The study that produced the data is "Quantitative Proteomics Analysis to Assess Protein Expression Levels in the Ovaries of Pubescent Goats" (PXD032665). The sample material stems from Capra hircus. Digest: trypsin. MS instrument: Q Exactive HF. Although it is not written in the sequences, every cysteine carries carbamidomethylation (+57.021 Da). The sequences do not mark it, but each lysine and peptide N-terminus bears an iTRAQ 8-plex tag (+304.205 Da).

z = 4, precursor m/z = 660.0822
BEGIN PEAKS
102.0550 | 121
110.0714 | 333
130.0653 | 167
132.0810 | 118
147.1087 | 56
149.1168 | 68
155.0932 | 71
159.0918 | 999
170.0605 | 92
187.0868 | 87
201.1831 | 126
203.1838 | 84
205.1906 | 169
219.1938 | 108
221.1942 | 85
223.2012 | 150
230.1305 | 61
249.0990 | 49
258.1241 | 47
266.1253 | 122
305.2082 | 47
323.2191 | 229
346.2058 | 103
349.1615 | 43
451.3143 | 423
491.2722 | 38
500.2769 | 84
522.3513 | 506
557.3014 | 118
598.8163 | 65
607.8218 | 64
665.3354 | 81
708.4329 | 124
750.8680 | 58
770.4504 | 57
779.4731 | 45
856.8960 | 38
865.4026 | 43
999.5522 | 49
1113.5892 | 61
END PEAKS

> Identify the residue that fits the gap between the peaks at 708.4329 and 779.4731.
Subtraction gives 71.0402, which matches the residue mass of alanine (A) (71.0371).

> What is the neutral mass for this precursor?
Mass (neutral) 2636.300 Da, computed as (m/z − 1.00728) × 4.

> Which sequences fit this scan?
HQTVTQNTN[Deamidated]GNNDEAWAK [0.95]

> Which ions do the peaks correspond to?
Imm-E 102.0550, Imm-H 110.0714, Imm-W 159.0918, internal AW 258.1241, y3-NH3²⁺ 346.2058, y1 451.3143, b6-H2O²⁺ 491.2722, b6²⁺ 500.2769, y2 522.3513, b7²⁺ 557.3014, b8-H2O²⁺ 598.8163, b8²⁺ 607.8218, b9²⁺ 665.3354, y3 708.4329, b11²⁺ 750.8680, b4 770.4504, y4 779.4731, b13-NH3²⁺ 856.8960, b13²⁺ 865.4026, b6 999.5522, b7 1113.5892

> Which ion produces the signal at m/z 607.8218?
mz=607.8218; ion=b8²⁺; description=the first 8 residues (HQTVTQNT), charge 2+